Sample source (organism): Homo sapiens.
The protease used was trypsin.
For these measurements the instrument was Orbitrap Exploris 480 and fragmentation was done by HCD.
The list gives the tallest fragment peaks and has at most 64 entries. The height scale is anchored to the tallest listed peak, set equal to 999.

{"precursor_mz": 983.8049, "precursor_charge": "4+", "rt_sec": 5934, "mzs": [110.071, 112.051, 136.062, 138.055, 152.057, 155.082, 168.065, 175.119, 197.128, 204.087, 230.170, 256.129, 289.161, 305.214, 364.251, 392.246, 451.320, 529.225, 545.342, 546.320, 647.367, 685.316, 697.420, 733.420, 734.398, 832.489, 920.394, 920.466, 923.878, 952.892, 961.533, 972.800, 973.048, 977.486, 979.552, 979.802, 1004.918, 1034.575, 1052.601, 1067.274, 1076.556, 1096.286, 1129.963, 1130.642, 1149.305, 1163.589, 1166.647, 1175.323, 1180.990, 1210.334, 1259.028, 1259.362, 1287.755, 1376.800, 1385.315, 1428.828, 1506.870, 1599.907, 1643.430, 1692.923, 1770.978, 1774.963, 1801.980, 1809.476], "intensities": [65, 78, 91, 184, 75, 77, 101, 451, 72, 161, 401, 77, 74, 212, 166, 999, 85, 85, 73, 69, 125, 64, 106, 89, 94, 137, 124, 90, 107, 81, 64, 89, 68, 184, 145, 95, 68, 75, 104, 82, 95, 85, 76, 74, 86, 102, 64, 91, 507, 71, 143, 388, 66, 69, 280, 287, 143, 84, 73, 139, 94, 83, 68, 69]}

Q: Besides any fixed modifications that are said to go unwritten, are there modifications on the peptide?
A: Yes, the peptide bears a TMTpro tag on the N-terminus and a TMTpro tag on K24.

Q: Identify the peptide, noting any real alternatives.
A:
  (tmtpro)-SPGTSGEGVSPVITVRPVNVTAEK(tmtpro)EVSTGTVLR (confidence 99%)

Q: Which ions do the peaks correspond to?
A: 155.082 (int PG) | 175.119 (y1+) | 197.128 (int PV) | 256.129 (int PGT) | 305.214 (intact tag) | 364.251 (a1+) | 392.246 (b1+) | 529.225 (int PGTSGE) | 545.342 (y5+) | 546.320 (b3+) | 647.367 (b4+) | 697.420 (y10++) | 733.420 (y7+) | 734.398 (b5+) | 832.489 (y8+) | 920.466 (b7+) | 923.878 (y23+++) | 952.892 (y24+++) | 961.533 (y9+) | 977.486 (b8+) | 979.552 (p-NH3++++) | 979.802 (p-NH3++++ 13C) | 1004.918 (y26+++) | 1052.601 (y17++) | 1067.274 (b26+++) | 1076.556 (b9+) | 1096.286 (b27+++) | 1129.963 (b28+++) | 1130.642 (y18++) | 1163.589 (b10+) | 1180.990 (y32+++) | 1376.800 (y10-NH3+) | 1385.315 (y23++) | 1428.828 (y24++) | 1506.870 (y26++) | 1599.907 (y28++) | 1643.430 (y29++) | 1770.978 (y32++)

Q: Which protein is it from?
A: Filamin-A-interacting protein 1 (FILIP1, Q7Z7B0), residues 1078 to 1110.